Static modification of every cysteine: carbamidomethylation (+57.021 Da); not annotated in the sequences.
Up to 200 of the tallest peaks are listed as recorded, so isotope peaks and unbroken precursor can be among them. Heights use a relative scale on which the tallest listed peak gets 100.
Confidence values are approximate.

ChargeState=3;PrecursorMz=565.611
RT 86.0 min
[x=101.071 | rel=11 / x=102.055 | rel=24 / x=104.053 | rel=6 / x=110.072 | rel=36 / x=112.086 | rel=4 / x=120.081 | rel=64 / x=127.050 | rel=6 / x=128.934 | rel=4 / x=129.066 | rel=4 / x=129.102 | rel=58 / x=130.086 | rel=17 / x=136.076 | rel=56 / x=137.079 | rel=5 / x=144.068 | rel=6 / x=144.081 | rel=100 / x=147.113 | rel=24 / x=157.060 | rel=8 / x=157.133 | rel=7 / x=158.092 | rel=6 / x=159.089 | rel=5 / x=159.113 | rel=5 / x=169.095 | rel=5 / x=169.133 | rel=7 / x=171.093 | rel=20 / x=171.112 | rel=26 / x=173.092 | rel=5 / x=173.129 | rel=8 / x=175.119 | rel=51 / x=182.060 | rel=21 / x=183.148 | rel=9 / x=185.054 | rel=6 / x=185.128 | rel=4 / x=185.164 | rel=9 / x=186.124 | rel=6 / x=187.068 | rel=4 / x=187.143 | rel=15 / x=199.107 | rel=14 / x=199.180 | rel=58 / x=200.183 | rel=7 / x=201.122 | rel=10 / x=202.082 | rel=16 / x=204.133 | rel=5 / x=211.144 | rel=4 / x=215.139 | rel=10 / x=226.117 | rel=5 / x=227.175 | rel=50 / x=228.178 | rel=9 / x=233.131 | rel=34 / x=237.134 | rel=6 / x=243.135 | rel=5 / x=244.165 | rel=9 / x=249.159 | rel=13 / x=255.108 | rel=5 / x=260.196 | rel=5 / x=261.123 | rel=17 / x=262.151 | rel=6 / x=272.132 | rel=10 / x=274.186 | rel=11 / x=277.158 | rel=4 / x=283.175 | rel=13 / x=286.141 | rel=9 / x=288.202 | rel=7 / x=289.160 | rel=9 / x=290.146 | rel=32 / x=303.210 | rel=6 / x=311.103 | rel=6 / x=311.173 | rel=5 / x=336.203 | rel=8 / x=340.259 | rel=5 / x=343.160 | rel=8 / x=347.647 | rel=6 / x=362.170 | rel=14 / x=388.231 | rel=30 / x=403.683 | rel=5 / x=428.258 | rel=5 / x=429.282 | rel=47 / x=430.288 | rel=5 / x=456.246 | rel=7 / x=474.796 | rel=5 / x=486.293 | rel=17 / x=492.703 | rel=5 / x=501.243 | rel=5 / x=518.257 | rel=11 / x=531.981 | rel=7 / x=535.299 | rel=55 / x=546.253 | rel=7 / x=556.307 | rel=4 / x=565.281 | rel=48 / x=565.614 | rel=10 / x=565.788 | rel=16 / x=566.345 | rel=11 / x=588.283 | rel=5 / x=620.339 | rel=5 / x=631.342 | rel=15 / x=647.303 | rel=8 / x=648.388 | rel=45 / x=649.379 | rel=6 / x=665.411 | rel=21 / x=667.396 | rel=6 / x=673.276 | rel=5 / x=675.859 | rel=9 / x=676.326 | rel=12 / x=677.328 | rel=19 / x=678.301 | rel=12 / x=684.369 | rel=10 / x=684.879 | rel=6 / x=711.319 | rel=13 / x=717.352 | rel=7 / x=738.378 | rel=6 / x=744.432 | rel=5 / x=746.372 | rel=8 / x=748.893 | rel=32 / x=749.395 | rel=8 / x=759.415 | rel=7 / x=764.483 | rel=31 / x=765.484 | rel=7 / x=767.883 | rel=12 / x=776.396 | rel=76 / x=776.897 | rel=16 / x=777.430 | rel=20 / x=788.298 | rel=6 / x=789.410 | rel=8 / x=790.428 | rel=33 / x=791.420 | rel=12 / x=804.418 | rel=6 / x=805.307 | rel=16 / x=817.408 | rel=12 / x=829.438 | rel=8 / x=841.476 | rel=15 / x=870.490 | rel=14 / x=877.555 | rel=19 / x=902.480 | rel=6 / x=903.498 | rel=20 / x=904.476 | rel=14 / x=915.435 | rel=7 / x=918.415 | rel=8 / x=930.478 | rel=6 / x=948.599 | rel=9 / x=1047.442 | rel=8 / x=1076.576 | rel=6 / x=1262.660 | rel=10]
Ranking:
  SNECKADIELFVNR - 99%
Modifications: only the fixed ones; Elemental formula: C71H115N21O25S; Bond coverage: 9 of 13; Species: Mus musculus; Observed mass: 1693.811 Da; Order taken from the database: S1-N2, E3-K5, A6-D7
Assigned peaks: 120.081 (imm(F)), 535.299 (y4), 175.119 (y1), 648.388 (y5), 388.231 (y3), 102.055 (imm(E)), 777.430 (y6), 805.307 (b7), 202.082 (b2), 272.132 (y2-NH3), 565.614 (prec+++), 289.160 (y2), 918.415 (b8), 1047.442 (b9), 759.415 (y6-H2O), 1076.576 (y9), 738.378 (y12-H2O++), 158.092 (y1-NH3), 788.298 (b7-NH3), 185.054 (b2-NH3), 112.086 (imm(R-NH3))

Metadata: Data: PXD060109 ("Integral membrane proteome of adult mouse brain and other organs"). Material from Mus musculus was analysed. Protease for the digest: trypsin.